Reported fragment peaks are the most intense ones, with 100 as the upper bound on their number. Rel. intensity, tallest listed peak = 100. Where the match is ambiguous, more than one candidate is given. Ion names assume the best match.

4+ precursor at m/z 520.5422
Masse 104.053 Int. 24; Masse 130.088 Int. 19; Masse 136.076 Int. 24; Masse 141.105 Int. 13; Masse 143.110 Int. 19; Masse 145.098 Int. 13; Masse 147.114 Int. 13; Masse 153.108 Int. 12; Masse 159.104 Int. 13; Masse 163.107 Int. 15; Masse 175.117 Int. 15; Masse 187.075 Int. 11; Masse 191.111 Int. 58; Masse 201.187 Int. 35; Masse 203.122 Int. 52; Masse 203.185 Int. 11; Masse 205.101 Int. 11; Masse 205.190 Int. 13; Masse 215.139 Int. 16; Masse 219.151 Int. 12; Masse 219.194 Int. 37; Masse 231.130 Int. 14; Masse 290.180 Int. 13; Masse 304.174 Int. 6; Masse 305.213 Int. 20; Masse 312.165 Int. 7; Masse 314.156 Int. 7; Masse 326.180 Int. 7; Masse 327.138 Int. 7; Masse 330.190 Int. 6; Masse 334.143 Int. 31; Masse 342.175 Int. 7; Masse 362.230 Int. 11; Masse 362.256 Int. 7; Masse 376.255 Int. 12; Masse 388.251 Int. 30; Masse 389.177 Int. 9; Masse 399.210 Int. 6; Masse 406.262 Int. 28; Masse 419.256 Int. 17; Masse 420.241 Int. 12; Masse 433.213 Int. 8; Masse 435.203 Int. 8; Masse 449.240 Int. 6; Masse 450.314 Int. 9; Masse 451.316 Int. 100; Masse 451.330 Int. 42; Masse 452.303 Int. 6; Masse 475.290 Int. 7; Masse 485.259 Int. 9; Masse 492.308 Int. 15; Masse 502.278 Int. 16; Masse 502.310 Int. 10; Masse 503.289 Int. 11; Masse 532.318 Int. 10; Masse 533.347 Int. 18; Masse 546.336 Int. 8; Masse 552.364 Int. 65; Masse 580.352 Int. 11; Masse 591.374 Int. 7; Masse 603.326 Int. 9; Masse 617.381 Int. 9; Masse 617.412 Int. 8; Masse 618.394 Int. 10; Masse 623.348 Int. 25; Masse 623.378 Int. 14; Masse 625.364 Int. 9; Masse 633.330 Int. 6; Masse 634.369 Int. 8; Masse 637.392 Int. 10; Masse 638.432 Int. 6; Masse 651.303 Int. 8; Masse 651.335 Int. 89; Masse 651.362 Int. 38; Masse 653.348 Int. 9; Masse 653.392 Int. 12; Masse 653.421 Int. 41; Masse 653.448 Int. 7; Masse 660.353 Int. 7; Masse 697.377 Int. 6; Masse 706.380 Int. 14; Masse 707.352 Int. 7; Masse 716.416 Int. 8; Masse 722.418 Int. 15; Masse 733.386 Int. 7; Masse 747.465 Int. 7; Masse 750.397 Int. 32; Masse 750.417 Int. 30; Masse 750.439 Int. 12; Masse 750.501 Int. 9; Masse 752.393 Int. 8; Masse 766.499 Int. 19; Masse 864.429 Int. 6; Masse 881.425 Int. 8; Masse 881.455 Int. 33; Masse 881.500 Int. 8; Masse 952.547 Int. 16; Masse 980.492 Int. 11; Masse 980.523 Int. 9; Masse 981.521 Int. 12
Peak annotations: y1 451.32; y2 552.36; y3 653.42; y4 766.50; y6 952.55; b1 406.26; b3 651.34; b4 750.42; b5 881.46; b6 980.52; b3-H2O 633.33; b4-NH3 733.39; b5-NH3 864.43; a2 492.31; a3 623.35; a4 722.42; int FGE 334.14; Imm-M 104.05; tag ion 305.21
Interpretation: (itraq8)-TNMVMVFGEITTK(itraq8), 99%
Calculated monoisotopic mass: 2078.1365 Da
Precursor mass error: +1.5 ppm
Order not shown by the fragments: N2-M3, G8-E9

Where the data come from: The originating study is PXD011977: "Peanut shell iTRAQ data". Sample from Arachis hypogaea. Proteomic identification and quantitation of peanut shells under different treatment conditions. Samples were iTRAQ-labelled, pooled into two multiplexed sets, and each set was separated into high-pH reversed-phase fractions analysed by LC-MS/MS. The sample: run type: fraction series; material: shell; extract: high-pH reversed-phase peptide fraction; itraq channels: mixed treatment conditions. Peptides were generated by digestion with trypsin. Tandem mass spectra were obtained on TripleTOF 5600.